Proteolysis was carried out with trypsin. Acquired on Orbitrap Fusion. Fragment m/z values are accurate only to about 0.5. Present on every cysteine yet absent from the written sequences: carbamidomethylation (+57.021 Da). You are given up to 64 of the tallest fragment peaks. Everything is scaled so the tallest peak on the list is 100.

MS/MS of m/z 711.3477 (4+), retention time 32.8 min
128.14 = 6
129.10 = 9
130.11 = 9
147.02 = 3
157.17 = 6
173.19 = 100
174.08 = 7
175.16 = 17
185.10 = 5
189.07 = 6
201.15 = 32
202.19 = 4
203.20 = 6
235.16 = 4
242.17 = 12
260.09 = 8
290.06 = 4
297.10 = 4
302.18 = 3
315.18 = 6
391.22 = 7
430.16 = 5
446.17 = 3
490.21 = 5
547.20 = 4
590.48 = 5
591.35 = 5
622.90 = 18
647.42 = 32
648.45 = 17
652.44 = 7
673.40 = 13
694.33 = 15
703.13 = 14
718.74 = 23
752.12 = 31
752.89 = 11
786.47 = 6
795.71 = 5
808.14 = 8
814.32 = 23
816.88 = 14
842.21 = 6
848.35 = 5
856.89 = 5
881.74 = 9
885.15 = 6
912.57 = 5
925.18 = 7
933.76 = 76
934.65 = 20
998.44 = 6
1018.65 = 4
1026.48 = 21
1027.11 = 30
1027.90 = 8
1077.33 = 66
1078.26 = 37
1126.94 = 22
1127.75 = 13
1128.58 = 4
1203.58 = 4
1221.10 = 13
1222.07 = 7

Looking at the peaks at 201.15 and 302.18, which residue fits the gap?
A difference of 101.03 is observed; it matches threonine (T), residue mass 101.05.

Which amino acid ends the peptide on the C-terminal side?
The residue is arginine (R).

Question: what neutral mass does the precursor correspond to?
That works out to 2841.362 Da: (m/z − 1.00728) × 4.

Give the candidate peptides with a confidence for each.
{"TVTTGMVTGEPHEPVRHTWGEVHER": "secure, 99%"}

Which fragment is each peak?
157.17	y_1-H2O
173.19	a_2
175.16	y_1
201.15	b_2
302.18	b_3
590.48	y_14+++
622.90	y_15+++
718.74	y_18+++
752.12	y_12++
814.32	y_21+++
816.88	y_13++
848.35	b_9
881.74	y_23+++
885.15	y_14++
912.57	y_7
933.76	y_15++
1026.48	y_17++
1077.33	y_18++
1126.94	y_19++

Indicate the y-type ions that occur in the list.
y1, y7, y12, y13, y14, y15, y17, y18, y19, y21 and y23.

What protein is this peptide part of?
Putative ligase MSMEG_5435/MSMEI_5285 (MSMEG_5435, A0R3D6), residues 14 to 38.

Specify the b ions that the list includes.
b2, b3 and b9.